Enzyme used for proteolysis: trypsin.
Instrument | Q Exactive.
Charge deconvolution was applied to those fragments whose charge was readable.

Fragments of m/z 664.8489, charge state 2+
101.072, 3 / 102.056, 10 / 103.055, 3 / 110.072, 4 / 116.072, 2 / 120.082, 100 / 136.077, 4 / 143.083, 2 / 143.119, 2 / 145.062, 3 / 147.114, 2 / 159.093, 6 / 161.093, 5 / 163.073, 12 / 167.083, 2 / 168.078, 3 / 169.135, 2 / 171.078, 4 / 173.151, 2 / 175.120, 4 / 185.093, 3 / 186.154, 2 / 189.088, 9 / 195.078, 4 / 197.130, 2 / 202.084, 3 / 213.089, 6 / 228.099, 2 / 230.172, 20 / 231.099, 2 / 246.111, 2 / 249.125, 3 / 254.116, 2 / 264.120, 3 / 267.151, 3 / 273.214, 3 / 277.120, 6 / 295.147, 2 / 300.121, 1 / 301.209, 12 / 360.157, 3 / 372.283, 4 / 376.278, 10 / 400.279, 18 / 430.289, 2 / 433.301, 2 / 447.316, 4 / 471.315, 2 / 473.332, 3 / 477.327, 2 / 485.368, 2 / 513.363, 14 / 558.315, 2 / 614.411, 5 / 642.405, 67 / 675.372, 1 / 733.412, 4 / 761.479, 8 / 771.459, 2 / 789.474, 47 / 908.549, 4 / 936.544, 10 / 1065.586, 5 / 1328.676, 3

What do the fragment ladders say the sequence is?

Precursor m/z 664.8489, charge 2+, neutral mass 1327.683 Da.

Start at 1.007 (a proton) and follow the b series from the N-terminus:
b1 301.209: +300.202 = A with the terminal +229.16
b2 400.279: +99.070 = V
b3 513.363: +113.084 = L/I
b4 642.405: +129.042 = E
b5 789.474: +147.069 = F
b6 936.544: +147.070 = F
b7 1065.586: +129.042 = E
From the last b ion to the whole peptide (MH+, less water): 245.09 = tentatively M + N, order unknown

Reading, N- to C-terminus: [TMT6plex]-AVLEFFE(245.09 Da) (unresolved stretches are given as masses). L stands for leucine or isoleucine, which have the same mass.

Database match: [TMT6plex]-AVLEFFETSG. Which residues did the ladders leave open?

- TSG: calculated 245.101, observed 245.09
Peptide mass: 1327.686 Da (calculated).

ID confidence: confident
Fragment assignments:
mz,ion
102.056,immonium E
120.082,immonium F
145.062,y2-18
161.093,int(TS-28)
163.073,y2
171.078,int(TS-18)
189.088,int(TS)
213.089,int(ET-18)
230.172,tag ion
231.099,int(ET)
246.111,y3-18
249.125,int(EF-28)
264.120,y3
267.151,int(FF-28)
273.214,a1
277.120,int(EF)
295.147,int(FF)
301.209,b1
372.283,a2
400.279,b2
485.368,a3
513.363,b3
614.411,a4
642.405,b4
761.479,a5
771.459,b5-18
789.474,b5
908.549,a6
936.544,b6
1065.586,b7